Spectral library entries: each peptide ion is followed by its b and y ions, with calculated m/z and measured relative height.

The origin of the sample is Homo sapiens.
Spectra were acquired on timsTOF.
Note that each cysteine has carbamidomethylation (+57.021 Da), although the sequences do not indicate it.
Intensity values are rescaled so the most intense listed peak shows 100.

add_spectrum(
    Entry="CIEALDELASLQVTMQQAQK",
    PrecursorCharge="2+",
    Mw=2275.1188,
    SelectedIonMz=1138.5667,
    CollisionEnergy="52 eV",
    MZ=[274.1220, 346.2085, 403.1646, 474.2017, 474.2671, 587.2858, 602.3256, 702.3127, 733.3661, 831.3553, 834.4138, 933.4822, 944.4393, 1015.4765, 1061.5408, 1102.5085, 1174.6249, 1261.6569, 1332.6940, 1442.7196, 1445.7781],
    ab=[34, 100, 44, 21, 43, 69, 57, 48, 44, 47, 36, 37, 83, 65, 29, 13, 7, 19, 19, 44, 28],
    ion=["b2", "y3", "b3", "b4", "y4", "b5", "y5", "b6", "y6", "b7", "y7", "y8", "b8", "b9", "y9", "b10", "y10", "y11", "y12", "b13", "y13"]
)

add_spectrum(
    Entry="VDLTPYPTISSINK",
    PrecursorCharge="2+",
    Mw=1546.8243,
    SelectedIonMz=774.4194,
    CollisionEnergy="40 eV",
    MZ=[261.1557, 328.1867, 374.2398, 429.2344, 548.3038, 661.3879, 762.4356, 859.4883, 887.4509, 1000.5350, 1022.5517, 1119.6045, 1220.6521, 1333.7362],
    ab=[50, 56, 91, 92, 67, 42, 38, 54, 84, 49, 63, 100, 62, 23],
    ion=["y2", "b3", "y3", "b4", "y5", "y6", "y7", "y8", "b8", "b9", "y9", "y10", "y11", "y12"]
)

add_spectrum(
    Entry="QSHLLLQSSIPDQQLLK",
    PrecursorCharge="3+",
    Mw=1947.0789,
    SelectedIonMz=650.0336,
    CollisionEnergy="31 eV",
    MZ=[410.7374, 421.2425, 501.3395, 579.3250, 692.4090, 744.4250, 820.4676, 841.4778, 994.5316, 1041.5939, 1107.6157],
    ab=[77, 81, 48, 41, 60, 34, 6, 100, 33, 16, 14],
    ion=["b7^2", "y7^2", "y4", "b5", "b6", "y6", "b7", "y7", "b9", "y9", "b10"]
)

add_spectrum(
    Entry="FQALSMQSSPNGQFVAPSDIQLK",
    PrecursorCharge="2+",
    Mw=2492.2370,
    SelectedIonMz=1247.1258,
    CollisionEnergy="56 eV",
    MZ=[276.1343, 388.2554, 501.3395, 616.3665, 678.3279, 800.4512, 871.4883, 893.4186, 980.4506, 1248.5677],
    ab=[60, 100, 77, 67, 85, 97, 68, 95, 64, 55],
    ion=["b2", "y3", "y4", "y5", "b6", "y7", "y8", "b8", "b9", "b12"]
)

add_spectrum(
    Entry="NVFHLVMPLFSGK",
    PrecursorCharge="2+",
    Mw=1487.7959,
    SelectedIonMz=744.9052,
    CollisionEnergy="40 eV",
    MZ=[498.2459, 611.3300, 648.3715, 710.3984, 779.4120, 841.4389, 878.4804, 1051.5757],
    ab=[100, 84, 98, 87, 81, 64, 34, 83],
    ion=["b4", "b5", "y6", "b6", "y7", "b7", "y8", "b9"]
)

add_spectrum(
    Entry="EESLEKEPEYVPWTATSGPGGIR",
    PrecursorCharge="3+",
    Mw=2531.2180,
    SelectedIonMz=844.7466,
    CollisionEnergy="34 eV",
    MZ=[458.7460, 499.2987, 551.7856, 556.3202, 600.3120, 617.7773, 643.3522, 649.8462, 667.3115, 715.8380, 716.3461, 744.3999, 815.4370, 844.4255, 845.3887, 859.4014, 916.4847, 1017.4706, 1037.5156, 1071.4840, 1102.5640, 1123.0184, 1199.6167, 1234.5474, 1333.6158, 1616.7479],
    ab=[67, 50, 45, 40, 93, 100, 66, 41, 93, 48, 39, 51, 15, 54, 21, 82, 75, 31, 48, 65, 27, 21, 28, 12, 13, 12],
    ion=["y10^2", "y5", "y11^2", "y6", "y12^2", "b10^2", "y7", "y13^2", "b11^2", "b12^2", "b6", "y8", "y9", "y16^2", "b7", "b14^2", "y10", "b18^2", "y19^2", "b9", "y11", "b21^2", "y12", "b10", "b11", "b13"]
)

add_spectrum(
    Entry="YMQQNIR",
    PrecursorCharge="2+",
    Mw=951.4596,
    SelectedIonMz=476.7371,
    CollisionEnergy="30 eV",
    MZ=[175.1190, 288.2030, 402.2459, 423.1697, 530.3045, 658.3631, 789.4036],
    ab=[33, 38, 24, 92, 29, 100, 22],
    ion=["y1", "y2", "y3", "b3", "y4", "y5", "y6"]
)